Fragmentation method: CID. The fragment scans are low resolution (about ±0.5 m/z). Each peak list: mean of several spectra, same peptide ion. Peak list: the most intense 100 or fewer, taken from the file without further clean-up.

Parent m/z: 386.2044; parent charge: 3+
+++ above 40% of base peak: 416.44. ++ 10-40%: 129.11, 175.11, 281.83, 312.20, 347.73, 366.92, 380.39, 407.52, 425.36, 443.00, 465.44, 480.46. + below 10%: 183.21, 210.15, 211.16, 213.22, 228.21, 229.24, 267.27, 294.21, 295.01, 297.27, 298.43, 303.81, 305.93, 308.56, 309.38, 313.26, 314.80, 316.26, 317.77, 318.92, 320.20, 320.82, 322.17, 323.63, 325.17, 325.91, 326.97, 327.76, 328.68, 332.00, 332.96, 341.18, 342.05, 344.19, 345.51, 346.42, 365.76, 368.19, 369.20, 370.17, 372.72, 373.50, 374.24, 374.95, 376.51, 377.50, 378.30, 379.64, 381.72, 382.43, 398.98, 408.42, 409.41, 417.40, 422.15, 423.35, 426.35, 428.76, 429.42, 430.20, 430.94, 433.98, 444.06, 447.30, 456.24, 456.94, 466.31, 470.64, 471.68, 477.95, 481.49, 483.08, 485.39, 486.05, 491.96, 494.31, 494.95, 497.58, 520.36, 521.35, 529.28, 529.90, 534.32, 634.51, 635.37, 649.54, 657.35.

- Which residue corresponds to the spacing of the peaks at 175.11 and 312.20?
  Observed difference: 137.09. Matching residue: histidine (H). Residue mass: 137.06.

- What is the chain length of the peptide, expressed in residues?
  It has 9 residues.

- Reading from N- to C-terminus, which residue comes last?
  That is arginine (R).

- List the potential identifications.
  #1 VKS(+79.97)LSHIHR [90%]
#2 VKSLS(+79.97)HIHR [10%]

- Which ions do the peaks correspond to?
  175.11 [y1], 228.21 [b2], 281.83 [y4++], 297.27 [b3-H3PO4], 312.20 [y2], 317.77 [b6-H3PO4++], 366.92 [b6++], 374.24 [b7-H3PO4++], 380.39 [prec-H2O+++], 416.44 [y7-H3PO4++], 425.36 [y3], 426.35 [y3 isotope], 443.00 [b8-H3PO4++], 465.44 [y7++], 480.46 [y8-H3PO4++]

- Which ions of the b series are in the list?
  b2 and b6.

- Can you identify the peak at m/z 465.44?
  m/z 465.44 corresponds to y7++, i.e. the last 7 residues (SLSHIHR), charge 2+.

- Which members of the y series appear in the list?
  y1, y2, y3, y4 and y7.